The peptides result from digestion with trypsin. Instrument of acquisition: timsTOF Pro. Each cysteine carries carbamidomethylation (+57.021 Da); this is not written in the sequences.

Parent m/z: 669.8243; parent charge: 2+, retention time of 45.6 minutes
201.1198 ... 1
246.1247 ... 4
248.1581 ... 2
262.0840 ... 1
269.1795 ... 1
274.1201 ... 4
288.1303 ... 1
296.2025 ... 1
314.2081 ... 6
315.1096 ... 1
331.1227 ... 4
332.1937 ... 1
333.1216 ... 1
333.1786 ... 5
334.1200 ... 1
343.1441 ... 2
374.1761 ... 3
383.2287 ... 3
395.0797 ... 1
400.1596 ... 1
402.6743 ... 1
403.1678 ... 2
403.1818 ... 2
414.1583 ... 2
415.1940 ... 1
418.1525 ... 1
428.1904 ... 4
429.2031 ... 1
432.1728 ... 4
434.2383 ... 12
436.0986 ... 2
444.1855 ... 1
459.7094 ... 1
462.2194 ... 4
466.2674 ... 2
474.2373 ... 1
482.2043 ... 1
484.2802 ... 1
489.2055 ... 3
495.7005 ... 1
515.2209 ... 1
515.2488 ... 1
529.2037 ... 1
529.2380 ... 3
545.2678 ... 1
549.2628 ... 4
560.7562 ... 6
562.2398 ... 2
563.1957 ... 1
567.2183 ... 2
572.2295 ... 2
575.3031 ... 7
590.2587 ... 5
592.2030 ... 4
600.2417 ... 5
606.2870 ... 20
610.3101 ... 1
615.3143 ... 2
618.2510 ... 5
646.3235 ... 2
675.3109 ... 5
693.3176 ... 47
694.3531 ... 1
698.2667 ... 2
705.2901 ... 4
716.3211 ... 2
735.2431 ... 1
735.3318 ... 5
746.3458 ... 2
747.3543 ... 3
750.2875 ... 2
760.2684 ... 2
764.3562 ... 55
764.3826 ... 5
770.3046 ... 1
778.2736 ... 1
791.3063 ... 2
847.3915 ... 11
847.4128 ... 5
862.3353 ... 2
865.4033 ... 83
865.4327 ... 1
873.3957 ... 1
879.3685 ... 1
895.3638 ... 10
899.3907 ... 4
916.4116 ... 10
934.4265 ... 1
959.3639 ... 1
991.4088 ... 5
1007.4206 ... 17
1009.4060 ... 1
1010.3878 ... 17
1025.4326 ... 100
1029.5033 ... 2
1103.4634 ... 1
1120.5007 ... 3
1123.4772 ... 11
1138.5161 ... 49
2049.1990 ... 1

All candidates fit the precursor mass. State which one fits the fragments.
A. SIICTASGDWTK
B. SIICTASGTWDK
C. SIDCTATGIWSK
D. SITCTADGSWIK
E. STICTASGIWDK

A = SIICTASGDWTK. Matched b and y ions per candidate: 13 for A, 11 for B, 2 for C, 2 for D and 0 for E.

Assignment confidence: 0.99
Explained peaks:
201.1198	b2
246.1247	internal IC-CO
248.1581	y2
262.0840	internal CT
274.1201	internal IC
314.2081	b3
315.1096	internal CTA-H2O
331.1227	internal ASGD
333.1216	internal CTA
434.2383	y3
474.2373	b4
549.2628	y4
560.7562	y10-H2O^2+
606.2870	y5
646.3235	b6
675.3109	y6-H2O
693.3176	y6
746.3458	y7-H2O
764.3562	y7
847.3915	y8-H2O
865.4033	y8
1007.4206	y9-H2O
1025.4326	y9
1120.5007	y10-H2O
1138.5161	y10